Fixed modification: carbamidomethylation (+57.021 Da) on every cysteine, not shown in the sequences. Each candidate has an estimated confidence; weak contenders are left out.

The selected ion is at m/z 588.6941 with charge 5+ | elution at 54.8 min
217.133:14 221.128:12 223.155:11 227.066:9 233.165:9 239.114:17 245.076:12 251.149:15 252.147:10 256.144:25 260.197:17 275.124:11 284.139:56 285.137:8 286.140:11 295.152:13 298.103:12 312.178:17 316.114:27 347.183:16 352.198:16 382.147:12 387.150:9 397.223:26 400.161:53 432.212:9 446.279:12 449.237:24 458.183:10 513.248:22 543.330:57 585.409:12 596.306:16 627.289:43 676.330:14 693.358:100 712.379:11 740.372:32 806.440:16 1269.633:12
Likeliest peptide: AAEDAVWSGATFITHLFNAMLPFHHR (90%)
PTMs: none
Intensity explained: 38%
Bond coverage: 7 of 25
Protein: N-acetylglucosamine-6-phosphate deacetylase (AMDHD2, Q9Y303)
Location: 218-243
Organism: Homo sapiens
Fragment ions: {"y5+": 693.358, "int. AED": 316.114, "y3+": 449.237, "y2+": 312.178, "y6+": 806.440, "y5++": 347.183, "int. ITH": 352.198, "y4+": 596.306, "y5-NH3+": 676.330, "y2-NH3+": 295.152, "int. AED-H2O": 298.103, "y10+": 1269.633, "int. DAV": 286.140, "b4+": 387.150, "y3-NH3+": 432.212}

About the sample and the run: The biological material was derived from Homo sapiens. Experimental condition: material: urinary exosomes. The digesting enzyme was trypsin. MS/MS fragmentation: HCD.